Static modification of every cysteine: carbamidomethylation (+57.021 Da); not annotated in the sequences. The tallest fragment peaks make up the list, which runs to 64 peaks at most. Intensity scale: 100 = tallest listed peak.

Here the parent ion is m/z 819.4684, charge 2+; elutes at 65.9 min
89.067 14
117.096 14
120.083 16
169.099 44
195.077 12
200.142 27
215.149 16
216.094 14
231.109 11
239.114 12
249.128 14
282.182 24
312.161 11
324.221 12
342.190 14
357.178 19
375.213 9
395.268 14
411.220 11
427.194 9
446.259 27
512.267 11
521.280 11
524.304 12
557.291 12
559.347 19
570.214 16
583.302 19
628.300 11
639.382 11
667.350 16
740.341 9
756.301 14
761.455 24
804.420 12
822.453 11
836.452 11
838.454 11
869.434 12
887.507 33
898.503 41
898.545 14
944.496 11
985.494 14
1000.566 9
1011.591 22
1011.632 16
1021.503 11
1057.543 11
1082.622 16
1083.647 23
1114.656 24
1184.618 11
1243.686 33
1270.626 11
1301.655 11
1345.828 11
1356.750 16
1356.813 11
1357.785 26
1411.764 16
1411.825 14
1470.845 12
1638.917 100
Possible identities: {"PAILENLSQLLGLEK": 0.99}
Chemical formula: C74H128N18O23 | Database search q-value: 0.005 | From protein: Bifunctional enzyme IspD/IspF (ispDF, O25664) | Protein's organism: Helicobacter pylori | Neutral mass: 1636.922 Da
Fragment annotation:
m/z 169.099: b2
m/z 282.182: b3
m/z 357.178: internal LEN
m/z 395.268: b4
m/z 446.259: y4
m/z 524.304: b5
m/z 559.347: y5
m/z 838.454: b8
m/z 887.507: y8
m/z 1114.656: y10
m/z 1243.686: y11
m/z 1356.750: y12

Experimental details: Experimental condition: organism: Helicobacter pylori. The protease used was trypsin.